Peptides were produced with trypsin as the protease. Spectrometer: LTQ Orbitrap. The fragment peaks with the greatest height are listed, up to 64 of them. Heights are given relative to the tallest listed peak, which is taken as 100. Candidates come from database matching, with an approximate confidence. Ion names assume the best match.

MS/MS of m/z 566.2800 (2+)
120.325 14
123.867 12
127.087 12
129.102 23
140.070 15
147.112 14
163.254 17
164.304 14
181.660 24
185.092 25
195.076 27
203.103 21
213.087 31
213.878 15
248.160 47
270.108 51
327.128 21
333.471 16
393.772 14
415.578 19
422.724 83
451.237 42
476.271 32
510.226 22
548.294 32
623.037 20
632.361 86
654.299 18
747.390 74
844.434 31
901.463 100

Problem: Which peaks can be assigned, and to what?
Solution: 147.112: y1 +K, 248.160: y2 +T, 476.271: y4 +EV, 632.361: y6 +GV, 747.390: y7 +D, 844.434: y8 +P, 422.724: y8(2+), 901.463: y9 +G, 451.237: y9(2+), 129.102: y1-H2O, 213.087: b2-H2O, 270.108: b3-H2O, 203.103: a2, 327.128: internal GPDG

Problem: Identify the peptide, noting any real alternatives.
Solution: ETGPDGVEVTK
Assignment confidence: high
Alternatives: none

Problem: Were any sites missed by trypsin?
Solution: Zero missed sites.